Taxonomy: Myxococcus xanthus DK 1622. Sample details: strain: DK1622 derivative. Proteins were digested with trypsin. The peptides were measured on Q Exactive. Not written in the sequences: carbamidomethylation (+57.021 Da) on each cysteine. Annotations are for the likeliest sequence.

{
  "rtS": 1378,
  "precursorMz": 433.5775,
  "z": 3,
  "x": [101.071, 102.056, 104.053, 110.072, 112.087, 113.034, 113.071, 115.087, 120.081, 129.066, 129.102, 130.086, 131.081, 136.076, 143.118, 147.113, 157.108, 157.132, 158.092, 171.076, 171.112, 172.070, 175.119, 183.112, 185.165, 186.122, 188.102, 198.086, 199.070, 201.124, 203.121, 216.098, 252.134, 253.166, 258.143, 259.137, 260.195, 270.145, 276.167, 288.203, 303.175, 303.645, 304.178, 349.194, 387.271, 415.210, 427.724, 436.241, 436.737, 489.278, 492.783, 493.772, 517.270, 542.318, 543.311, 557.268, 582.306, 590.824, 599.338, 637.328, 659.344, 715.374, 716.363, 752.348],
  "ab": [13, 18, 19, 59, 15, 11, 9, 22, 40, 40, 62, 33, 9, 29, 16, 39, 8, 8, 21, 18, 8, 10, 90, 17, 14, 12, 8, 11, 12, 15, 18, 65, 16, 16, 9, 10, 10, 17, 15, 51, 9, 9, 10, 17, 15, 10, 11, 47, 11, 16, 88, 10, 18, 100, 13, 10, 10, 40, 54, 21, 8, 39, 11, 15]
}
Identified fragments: immonium E 102.056, immonium R-NH3 112.087, y1-H2O 157.108, y1-NH3 158.092, y1 175.119, internal-VT-H2O 183.112, a2 188.102, b2-H2O 198.086, b2-NH3 199.070, internal-VT 201.124, b2 216.098, y2-NH3 259.137, y2 276.167, y7-NH3(2+) 427.724, y7(2+) 436.241, y4 489.278, y8(2+) 492.783, y9(2+) 542.318, y10-NH3(2+) 590.824, y10(2+) 599.338, y6 715.374
Peptide candidates:
  TNVLRPENVTR [confident]
Formula: C54H95N19O18 | Calculated mass: 1297.7102 Da | Precursor error: +0.3 ppm | Backbone bonds with an ion: 8 of 10 | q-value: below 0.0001 | From protein: Acetyltransferase, GNAT family (MXAN_5385, Q1D1E1) | Location: 43-53 | Precursor neutral mass: 1297.711 Da | Order not shown by the fragments: P6-E7, N8-V9